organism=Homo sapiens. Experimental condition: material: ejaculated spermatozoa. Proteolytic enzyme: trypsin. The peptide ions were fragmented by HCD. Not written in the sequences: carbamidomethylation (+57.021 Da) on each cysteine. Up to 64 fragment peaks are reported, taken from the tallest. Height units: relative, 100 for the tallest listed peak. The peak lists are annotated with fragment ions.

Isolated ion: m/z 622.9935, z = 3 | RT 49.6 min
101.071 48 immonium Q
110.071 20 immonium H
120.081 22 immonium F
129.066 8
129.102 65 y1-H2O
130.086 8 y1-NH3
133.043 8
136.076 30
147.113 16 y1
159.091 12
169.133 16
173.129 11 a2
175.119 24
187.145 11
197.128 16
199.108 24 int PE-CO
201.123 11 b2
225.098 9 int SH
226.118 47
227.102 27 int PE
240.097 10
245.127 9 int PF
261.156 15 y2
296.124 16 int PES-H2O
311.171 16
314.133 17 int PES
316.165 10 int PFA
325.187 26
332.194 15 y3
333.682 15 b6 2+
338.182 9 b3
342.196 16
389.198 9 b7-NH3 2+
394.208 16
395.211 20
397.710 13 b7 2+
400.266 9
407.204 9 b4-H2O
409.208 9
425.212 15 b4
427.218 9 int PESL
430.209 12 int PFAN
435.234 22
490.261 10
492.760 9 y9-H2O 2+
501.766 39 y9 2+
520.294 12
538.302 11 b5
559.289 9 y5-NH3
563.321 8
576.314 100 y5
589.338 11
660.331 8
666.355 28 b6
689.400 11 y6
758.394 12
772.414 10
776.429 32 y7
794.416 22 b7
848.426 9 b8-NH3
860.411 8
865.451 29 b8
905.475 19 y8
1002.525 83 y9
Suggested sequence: LSHSIQQAPESLPFANK
Probability correct: 0.99
Formula: C83H131N23O26
Calculated mass: 1865.9636 Da
Error: -2.6 ppm
Intensity explained: 68%
Bond coverage: 14 of 16
Source protein: Fibrous sheath-interacting protein 2 (FSIP2, Q5CZC0)
Protein positions: 3855-3871
Observed mass: 1865.959 Da
Residues the ladder does not order: L1-S2, P13-F14